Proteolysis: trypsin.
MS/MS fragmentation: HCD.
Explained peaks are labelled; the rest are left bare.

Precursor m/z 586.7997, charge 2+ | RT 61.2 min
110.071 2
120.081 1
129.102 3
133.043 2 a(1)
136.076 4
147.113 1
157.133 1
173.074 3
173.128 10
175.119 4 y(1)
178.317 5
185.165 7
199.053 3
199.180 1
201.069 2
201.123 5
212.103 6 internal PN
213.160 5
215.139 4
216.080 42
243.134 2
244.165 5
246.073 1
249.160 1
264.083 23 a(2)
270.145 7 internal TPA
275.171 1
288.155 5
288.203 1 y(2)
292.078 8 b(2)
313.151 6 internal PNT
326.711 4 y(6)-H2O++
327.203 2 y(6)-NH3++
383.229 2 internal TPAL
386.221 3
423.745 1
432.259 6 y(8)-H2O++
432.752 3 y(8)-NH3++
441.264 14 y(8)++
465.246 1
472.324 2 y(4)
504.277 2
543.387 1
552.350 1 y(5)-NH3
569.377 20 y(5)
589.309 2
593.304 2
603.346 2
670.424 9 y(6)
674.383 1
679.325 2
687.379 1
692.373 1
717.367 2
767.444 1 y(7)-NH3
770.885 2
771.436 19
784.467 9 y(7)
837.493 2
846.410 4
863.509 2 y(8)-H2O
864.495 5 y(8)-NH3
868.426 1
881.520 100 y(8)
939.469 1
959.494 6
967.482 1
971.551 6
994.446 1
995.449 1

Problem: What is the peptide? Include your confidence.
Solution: C[+57.0215]MPNTPALLR
Confidence: 99%
Could also be: none in contention

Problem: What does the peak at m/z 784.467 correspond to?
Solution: The m/z 784.467 peak is y(7), meaning the last 7 residues (NTPALLR), charge 1+.

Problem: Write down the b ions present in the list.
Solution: b2.

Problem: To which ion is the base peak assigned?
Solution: m/z 881.520, ion y(8), the last 8 residues (PNTPALLR), charge 1+.

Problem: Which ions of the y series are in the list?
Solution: y1, y2, y4, y5, y6, y7 and y8.